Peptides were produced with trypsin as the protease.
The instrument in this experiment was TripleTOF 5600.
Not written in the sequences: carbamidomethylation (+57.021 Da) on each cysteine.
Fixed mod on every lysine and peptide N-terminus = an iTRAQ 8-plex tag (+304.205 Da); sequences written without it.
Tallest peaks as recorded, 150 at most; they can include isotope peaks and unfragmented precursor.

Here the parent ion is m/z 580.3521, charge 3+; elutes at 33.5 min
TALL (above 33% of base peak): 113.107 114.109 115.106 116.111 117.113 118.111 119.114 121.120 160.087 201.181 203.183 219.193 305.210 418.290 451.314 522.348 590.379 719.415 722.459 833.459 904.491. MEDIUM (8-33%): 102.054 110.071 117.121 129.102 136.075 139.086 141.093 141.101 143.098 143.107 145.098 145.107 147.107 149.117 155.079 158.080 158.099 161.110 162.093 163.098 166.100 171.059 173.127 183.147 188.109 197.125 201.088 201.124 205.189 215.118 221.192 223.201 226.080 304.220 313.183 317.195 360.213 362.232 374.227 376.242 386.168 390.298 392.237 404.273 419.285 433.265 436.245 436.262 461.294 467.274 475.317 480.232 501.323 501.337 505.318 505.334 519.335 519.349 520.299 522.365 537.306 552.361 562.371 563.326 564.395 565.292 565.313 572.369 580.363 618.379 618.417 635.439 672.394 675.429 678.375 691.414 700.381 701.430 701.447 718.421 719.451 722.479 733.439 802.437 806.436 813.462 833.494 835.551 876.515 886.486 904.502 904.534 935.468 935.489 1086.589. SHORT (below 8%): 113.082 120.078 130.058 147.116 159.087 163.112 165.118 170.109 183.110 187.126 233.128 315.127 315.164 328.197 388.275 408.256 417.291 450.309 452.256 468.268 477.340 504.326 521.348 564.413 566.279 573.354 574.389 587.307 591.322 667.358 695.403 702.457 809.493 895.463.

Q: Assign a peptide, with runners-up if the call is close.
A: LTAENALSLAK
Estimated probability: 0.99

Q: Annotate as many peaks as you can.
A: 102.054: E immonium, 113.107: tag reporter, 114.109: tag reporter, 115.106: tag reporter, 116.111: tag reporter, 117.113: tag reporter, 117.121: tag reporter, 118.111: tag reporter, 119.114: tag reporter, 121.120: tag reporter, 305.210: cleaved tag, 315.127: internal-AEN, 386.168: internal-AENA, 390.298: a1, 418.290: b1, 451.314: y1, 501.337: b2-18, 505.334: y2-17, 519.349: b2, 522.348: y2, 572.369: b3-18, 590.379: b3, 618.417: y3-17, 635.439: y3, 719.415: b4, 722.479: y4, 833.459: b5, 835.551: y5, 886.486: b6-18, 904.502: b6, 1086.589: b8-18

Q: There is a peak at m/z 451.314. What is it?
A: m/z 451.314, ion y1, the last residue (K), charge 1+.